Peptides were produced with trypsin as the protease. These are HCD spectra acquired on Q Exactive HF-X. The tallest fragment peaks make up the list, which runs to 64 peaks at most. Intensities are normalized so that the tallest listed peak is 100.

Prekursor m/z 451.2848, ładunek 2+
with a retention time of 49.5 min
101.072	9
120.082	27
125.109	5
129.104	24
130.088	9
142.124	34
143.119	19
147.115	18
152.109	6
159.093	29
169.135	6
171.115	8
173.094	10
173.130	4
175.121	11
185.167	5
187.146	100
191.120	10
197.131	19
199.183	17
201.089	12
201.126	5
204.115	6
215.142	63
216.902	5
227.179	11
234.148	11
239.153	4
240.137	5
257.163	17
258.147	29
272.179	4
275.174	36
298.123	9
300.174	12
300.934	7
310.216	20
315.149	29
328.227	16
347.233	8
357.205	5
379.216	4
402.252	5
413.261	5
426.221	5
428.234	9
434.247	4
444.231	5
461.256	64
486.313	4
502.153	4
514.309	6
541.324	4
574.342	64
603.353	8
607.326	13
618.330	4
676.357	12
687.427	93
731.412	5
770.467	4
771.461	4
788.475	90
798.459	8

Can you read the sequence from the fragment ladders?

Given a precursor m/z of 451.2848 and a charge of 2+, the neutral mass equals 900.555 Da.

In the y series, reading runs from the C-terminus and begins at water plus a proton (19.018):
y1 147.115: +128.097 = K
y2 275.174: +128.059 = Q
y3 461.256: +186.082 = W
y4 574.342: +113.086 = L/I
y5 687.427: +113.085 = L/I
y6 788.475: +101.048 = T
Delta (MH+ - last y): 113.09 = L/I

b-ion series, N-terminus onward, starting at 1.007 (a proton):
b2 215.142: +214.135 = a mass that would fit L/I + T
b3 328.227: +113.085 = L/I

The peptide matched here is ITILWQK; its mass is calculated as 900.543 Da. Telling L from I takes more than these masses.

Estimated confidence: 0.99
Peak identities: 101.072 is Q immonium | 129.104 is y1-18 | 130.088 is y1-17 | 147.115 is y1 | 159.093 is W immonium | 187.146 is a2 | 197.131 is b2-18 | 199.183 is IL-28 internal | 215.142 is b2 | 227.179 is IL internal | 257.163 is y2-18 | 258.147 is y2-17 | 272.179 is LW-28 internal | 275.174 is y2 | 300.174 is LW internal | 310.216 is b3-18 | 315.149 is WQ internal | 328.227 is b3 | 413.261 is ILW internal | 428.234 is LWQ internal | 444.231 is y3-17 | 461.256 is y3 | 514.309 is TILW internal | 541.324 is ILWQ internal | 574.342 is y4 | 687.427 is y5 | 770.467 is y6-18 | 788.475 is y6